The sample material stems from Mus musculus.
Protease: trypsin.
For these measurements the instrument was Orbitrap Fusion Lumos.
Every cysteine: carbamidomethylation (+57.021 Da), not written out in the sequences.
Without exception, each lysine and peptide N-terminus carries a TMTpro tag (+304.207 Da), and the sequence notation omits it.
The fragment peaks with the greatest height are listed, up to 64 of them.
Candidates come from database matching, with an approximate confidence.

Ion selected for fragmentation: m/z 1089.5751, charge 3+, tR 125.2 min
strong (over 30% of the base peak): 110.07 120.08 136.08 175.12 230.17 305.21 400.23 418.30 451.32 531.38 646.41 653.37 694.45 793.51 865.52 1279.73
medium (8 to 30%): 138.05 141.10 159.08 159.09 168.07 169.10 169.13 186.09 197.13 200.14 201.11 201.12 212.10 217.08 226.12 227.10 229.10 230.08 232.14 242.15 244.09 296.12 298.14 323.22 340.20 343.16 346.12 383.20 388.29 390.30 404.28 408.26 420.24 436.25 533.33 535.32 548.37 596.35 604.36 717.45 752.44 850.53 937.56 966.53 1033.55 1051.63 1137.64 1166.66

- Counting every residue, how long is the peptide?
  Peptide length = 28 residues.

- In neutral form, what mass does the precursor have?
  The calculation (m/z − 1.00728) × 3 returns 3265.703 Da.

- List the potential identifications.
  IIYVGSAESEEYDQVLDSVLVGPVPAGR
How sure: 0.99
Other possibilities: none

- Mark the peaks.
  653.37 y_7; 418.30 b_1; 694.45 b_3; 305.21 cleaved tag; 793.51 b_4; 175.12 y_1; 531.38 b_2; 865.52 y_9; 136.08 imm Y; 400.23 y_4; 1279.73 y_13; 1137.64 b_8; 226.12 int(PAG); 390.30 a_1; 937.56 b_6; 169.10 int(PA); 596.35 y_6; 197.13 int(PV); 1051.63 y_11; 169.13 int(PV-CO); 141.10 int(PA-CO); 343.16 int(DQV); 1166.66 y_12; 383.20 y_4-NH3; 244.09 int(DQ); 159.08 int(SA); 217.08 int(ES); 232.14 y_2; 346.12 int(ESE); 850.53 b_5; 752.44 y_8

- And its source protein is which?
  Histone chaperone ASF1A (Asf1a, Q9CQE6), residues 42 to 69.

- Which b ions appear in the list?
  b1, b2, b3, b4, b5, b6 and b8.